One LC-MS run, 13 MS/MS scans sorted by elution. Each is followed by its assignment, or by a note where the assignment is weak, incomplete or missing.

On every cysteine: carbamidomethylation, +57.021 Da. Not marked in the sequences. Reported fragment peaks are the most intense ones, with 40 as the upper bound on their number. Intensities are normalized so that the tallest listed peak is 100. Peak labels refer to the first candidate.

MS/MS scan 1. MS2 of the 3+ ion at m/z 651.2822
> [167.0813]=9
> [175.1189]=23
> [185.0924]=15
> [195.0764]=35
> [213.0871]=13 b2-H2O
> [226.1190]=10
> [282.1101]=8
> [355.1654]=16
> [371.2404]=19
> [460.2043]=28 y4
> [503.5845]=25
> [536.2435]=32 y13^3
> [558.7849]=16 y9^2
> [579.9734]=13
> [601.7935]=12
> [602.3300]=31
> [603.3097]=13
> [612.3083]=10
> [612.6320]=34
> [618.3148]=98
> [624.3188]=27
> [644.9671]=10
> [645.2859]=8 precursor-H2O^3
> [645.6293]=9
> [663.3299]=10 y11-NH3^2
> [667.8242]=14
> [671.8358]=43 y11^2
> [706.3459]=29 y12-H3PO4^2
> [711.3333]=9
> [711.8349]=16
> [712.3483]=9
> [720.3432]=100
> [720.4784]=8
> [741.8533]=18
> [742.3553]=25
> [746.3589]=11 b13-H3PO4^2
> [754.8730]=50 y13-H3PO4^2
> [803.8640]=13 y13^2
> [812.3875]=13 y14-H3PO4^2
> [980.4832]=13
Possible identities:
  ETDPS(ph)PEERDKKPQES (confidence 90%)
Calculated monoisotopic mass: 1950.8208 Da
Cleavages seen: 4 of 15

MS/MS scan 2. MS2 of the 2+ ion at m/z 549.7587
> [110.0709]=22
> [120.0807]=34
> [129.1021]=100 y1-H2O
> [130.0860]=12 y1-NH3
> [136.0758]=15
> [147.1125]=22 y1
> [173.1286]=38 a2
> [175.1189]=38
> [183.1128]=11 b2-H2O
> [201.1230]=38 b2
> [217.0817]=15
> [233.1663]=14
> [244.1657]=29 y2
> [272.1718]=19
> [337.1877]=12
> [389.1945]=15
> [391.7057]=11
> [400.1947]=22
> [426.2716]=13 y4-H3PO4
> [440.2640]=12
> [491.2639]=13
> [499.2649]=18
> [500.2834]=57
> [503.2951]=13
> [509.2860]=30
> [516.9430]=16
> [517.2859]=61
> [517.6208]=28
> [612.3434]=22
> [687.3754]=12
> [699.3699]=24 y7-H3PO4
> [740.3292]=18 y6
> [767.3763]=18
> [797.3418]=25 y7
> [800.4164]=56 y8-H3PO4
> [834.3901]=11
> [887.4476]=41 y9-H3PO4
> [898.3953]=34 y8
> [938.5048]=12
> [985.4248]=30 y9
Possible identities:
  LSTGSELS(ph)PK (confidence 95%)
Calculated monoisotopic mass: 1097.5006 Da
Cleavages seen: 6 of 9

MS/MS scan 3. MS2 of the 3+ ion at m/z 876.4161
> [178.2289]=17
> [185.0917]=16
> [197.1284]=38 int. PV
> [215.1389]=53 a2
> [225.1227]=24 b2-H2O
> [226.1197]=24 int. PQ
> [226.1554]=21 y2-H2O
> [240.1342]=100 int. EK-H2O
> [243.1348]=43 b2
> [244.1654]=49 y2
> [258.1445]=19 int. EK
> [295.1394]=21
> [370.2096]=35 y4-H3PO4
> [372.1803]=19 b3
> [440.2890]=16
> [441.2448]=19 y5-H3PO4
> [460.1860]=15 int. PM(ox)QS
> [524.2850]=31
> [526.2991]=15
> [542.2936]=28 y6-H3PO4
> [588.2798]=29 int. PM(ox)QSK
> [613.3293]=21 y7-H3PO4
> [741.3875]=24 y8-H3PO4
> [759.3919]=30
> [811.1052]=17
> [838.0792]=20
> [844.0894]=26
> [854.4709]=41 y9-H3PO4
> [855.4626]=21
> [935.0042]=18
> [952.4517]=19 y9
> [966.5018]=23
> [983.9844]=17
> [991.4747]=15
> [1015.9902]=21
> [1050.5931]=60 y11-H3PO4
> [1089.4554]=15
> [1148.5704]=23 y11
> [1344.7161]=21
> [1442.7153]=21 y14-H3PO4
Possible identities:
  ELEKPM(ox)QSKPQS(ph)PVIQATAGS(ph)PK (confidence 95%)
Calculated monoisotopic mass: 2626.2115 Da
Cleavages seen: 5 of 22

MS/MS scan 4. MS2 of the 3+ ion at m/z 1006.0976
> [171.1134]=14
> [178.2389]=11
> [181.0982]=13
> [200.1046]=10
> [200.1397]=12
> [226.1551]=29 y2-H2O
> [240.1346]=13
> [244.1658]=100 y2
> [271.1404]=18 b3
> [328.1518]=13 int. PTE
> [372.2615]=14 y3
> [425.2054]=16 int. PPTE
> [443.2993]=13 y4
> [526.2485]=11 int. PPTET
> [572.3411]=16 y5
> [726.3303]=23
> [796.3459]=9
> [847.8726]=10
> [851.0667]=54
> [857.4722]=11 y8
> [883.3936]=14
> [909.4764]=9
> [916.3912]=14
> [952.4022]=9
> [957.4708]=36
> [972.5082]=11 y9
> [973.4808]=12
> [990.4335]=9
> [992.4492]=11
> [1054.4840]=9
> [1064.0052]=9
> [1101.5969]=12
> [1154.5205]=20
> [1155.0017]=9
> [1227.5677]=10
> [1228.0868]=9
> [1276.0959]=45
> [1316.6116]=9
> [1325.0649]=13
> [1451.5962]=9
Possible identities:
  AAQPPTETAES(ph)S(ph)QAEEEKDAVDEAKPK (confidence 25%)
  AAQPPT(ph)ETAESS(ph)QAEEEKDAVDEAKPK (confidence 15%)
  AAQPPT(ph)ETAES(ph)SQAEEEKDAVDEAKPK (confidence 15%)
  AAQPPTET(ph)AES(ph)SQAEEEKDAVDEAKPK (confidence 15%)

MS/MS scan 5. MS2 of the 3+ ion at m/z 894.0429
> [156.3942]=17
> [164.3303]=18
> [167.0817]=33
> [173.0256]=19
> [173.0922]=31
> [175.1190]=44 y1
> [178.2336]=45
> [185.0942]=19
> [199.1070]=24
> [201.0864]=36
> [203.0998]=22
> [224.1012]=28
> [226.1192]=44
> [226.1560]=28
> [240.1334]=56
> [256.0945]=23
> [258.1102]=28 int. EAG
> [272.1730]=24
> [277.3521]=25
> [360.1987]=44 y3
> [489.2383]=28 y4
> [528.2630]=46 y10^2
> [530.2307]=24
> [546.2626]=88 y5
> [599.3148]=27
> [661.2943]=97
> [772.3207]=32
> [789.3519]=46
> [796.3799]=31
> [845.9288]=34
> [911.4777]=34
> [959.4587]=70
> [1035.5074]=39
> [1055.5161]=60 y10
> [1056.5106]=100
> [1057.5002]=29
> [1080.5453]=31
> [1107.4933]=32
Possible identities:
  LQSTEFS(ph)PSGSEAGS(ph)PGLQNGEGQR (confidence 30%)
  LQS(ph)TEFS(ph)PSGSEAGSPGLQNGEGQR (confidence 10%)
  LQSTEFS(ph)PSGS(ph)EAGSPGLQNGEGQR (confidence 5%)
  LQS(ph)TEFSPSGSEAGS(ph)PGLQNGEGQR (confidence 5%)

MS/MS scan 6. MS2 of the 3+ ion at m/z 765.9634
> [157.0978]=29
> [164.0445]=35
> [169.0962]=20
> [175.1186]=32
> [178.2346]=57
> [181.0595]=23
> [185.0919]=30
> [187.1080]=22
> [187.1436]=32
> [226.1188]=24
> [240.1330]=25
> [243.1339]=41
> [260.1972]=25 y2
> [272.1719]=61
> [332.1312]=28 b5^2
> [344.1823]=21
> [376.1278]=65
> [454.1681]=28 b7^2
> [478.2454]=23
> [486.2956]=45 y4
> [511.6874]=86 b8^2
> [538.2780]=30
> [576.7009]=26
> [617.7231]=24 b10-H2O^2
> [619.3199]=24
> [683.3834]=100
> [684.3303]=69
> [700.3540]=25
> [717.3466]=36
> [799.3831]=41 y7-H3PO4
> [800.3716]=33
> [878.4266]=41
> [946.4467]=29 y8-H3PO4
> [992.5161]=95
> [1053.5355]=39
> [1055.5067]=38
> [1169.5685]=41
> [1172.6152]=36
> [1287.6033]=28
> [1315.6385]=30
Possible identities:
  HSWHDEDDETFDES(ph)PELK (confidence 90%)
Calculated monoisotopic mass: 2294.8641 Da
Cleavages seen: 5 of 17

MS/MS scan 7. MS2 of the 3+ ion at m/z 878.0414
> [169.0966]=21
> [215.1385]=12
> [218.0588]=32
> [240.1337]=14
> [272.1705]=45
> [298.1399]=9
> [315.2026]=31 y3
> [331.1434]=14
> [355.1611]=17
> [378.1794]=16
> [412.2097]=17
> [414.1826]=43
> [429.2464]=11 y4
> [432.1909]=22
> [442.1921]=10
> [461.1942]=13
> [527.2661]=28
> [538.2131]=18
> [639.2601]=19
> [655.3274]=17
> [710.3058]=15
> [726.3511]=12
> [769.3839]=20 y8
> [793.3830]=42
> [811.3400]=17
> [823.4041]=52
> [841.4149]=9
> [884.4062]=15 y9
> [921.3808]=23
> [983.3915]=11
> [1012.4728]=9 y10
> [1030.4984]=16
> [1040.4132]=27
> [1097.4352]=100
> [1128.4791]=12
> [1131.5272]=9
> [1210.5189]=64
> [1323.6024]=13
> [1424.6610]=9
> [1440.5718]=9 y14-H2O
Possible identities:
  SALPAADS(ph)PGNLEDSDQDGGPENPAK (confidence 35%)
  S(ph)ALPAADSPGNLEDSDQDGGPENPAK (confidence 10%)
  SALPAADSPGNLEDS(ph)DQDGGPENPAK (confidence 10%)
Another precursor seems to contribute: GCITIIGGGDTATCCAK [z=2] - b2 = 218.0588, b3 = 331.1434, y3 = 378.1794, b4 = 432.1909, y4 = 538.2131, y5 = 639.2601, y7 = 811.3400, y9 = 983.3915, y10 = 1040.4132, y11 = 1097.4352, y12 = 1210.5189, y13 = 1323.6024

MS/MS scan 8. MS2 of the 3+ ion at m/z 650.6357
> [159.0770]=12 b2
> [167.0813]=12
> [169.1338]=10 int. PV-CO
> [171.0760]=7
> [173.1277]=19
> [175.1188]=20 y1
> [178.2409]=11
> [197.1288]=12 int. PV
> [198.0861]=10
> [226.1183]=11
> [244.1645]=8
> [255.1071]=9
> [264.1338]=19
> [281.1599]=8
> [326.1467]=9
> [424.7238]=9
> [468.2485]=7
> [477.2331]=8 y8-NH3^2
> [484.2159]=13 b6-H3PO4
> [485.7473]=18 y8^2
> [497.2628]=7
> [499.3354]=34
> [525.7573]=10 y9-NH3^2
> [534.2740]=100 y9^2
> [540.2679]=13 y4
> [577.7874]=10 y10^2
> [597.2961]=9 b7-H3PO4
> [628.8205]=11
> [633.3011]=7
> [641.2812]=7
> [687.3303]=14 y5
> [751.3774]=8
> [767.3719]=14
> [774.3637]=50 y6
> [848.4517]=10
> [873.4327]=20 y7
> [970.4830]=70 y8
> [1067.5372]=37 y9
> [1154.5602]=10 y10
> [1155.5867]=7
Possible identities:
  SAS(ph)QGALTSPPVSFNNHR (confidence 85%)
  S(ph)ASQGALTSPPVSFNNHR (confidence 10%)
Calculated monoisotopic mass: 1948.8793 Da
Cleavages seen: 9 of 17

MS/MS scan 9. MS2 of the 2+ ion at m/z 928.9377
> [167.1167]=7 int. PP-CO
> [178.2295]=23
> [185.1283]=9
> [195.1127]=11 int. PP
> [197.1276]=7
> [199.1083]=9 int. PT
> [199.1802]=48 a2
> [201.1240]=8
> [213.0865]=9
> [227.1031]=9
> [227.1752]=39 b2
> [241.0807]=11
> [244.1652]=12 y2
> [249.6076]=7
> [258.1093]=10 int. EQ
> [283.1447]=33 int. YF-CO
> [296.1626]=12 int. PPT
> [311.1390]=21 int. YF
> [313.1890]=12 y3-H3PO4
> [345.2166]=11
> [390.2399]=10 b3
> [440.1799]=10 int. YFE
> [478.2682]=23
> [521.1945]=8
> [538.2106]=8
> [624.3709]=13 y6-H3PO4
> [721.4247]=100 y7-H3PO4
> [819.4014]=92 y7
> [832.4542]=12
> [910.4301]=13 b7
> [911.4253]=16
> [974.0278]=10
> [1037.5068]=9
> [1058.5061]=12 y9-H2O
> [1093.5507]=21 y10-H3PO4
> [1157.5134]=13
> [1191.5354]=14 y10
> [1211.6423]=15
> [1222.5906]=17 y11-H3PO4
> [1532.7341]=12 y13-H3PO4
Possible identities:
  LIYFEDEQPPTLS(ph)PK (confidence 98%)
Calculated monoisotopic mass: 1855.8645 Da
Cleavages seen: 6 of 14

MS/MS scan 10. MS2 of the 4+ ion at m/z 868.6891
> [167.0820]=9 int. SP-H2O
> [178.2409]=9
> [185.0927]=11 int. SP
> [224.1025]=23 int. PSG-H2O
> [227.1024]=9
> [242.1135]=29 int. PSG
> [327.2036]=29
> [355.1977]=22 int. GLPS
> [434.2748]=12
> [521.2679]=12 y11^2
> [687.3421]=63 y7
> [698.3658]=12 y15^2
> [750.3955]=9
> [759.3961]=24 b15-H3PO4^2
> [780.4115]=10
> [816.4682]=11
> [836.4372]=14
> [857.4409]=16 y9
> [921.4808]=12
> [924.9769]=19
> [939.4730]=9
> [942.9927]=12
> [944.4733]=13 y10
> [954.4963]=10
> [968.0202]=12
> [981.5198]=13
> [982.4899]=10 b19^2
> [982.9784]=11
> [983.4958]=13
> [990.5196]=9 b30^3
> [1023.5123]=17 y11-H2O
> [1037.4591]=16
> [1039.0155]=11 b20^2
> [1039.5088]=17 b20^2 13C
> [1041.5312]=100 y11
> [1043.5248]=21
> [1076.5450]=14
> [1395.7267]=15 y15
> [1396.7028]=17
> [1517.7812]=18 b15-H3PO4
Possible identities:
  RLNNLS(ph)PASHLASSSPPPGLPSGLPSGLPSGSPSR (confidence 40%)
  RLNNLSPASHLASSS(ph)PPPGLPSGLPSGLPSGSPSR (confidence 10%)

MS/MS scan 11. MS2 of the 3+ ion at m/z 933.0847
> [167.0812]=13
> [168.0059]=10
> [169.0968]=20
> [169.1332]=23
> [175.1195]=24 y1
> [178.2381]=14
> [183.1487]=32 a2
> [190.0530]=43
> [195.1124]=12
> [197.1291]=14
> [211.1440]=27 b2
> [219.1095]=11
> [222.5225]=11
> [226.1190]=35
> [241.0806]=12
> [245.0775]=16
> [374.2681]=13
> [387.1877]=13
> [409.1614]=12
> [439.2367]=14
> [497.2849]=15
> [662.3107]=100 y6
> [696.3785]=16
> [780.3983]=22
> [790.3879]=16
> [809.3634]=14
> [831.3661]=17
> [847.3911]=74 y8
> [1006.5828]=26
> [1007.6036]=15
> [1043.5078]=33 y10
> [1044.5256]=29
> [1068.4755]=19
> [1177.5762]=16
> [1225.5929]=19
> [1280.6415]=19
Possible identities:
  IPIVAQNSEEES(ph)PLS(ph)PVGQPMGMAR (confidence 45%)
  IPIVAQNS(ph)EEESPLS(ph)PVGQPMGMAR (confidence 10%)

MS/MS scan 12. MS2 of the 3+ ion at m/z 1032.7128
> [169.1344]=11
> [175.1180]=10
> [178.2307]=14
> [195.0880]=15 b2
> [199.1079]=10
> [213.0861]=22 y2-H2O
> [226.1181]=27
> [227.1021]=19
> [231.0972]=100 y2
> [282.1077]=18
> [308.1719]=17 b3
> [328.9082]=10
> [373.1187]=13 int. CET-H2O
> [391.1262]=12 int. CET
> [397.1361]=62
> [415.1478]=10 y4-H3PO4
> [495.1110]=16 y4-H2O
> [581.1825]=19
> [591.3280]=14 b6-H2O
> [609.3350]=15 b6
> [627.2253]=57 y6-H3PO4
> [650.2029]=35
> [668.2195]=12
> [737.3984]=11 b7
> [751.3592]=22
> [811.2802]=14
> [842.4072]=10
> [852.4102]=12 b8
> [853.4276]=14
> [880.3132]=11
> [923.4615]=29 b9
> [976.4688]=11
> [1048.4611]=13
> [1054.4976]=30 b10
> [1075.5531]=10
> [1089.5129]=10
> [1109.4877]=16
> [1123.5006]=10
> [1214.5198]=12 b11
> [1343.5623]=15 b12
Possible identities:
  GHLTSLQDAMCETMEGQLS(ph)SDPDS(ph)DPD (confidence 45%)
  GHLTSLQDAMCETMEGQLSS(ph)DPDS(ph)DPD (confidence 25%)
  GHLTSLQDAMCET(ph)MEGQLSSDPDS(ph)DPD (confidence 15%)

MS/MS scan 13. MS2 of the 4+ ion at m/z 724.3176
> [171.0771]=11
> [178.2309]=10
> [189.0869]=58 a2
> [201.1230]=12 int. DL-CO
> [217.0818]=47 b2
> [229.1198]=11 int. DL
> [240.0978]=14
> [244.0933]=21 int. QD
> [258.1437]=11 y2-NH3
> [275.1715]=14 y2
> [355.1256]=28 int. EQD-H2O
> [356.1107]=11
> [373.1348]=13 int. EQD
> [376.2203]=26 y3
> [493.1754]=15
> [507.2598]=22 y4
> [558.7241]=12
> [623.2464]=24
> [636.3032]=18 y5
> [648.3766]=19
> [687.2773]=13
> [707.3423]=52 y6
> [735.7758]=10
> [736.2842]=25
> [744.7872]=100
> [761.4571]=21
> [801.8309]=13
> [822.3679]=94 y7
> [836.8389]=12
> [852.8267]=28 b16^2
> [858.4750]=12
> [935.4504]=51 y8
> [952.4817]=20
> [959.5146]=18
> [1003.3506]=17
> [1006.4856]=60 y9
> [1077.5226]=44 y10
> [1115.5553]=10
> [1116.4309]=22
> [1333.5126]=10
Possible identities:
  SEPSS(ph)PDHGSSAIEQDLAALDAEMTQK (confidence 50%)
  SEPSSPDHGSS(ph)AIEQDLAALDAEMTQK (confidence 15%)
  SEPSSPDHGS(ph)SAIEQDLAALDAEMTQK (confidence 10%)
  SEPS(ph)SPDHGSSAIEQDLAALDAEMTQK (confidence 10%)

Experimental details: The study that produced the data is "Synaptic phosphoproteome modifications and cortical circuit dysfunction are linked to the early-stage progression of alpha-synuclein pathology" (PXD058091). Sample: Mus musculus. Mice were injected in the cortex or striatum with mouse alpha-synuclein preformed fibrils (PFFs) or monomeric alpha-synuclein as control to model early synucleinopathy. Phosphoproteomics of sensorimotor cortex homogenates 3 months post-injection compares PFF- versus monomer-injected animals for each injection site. Sample conditions: strain: C57; material: sensorimotor cortex homogenate; treatment: monomeric alpha-synuclein (control); time: 3 months post-injection; extract: phosphopeptide enrichment (PolyMAC). Digest: trypsin. Recorded with HCD fragmentation (instrument: Orbitrap Fusion Lumos).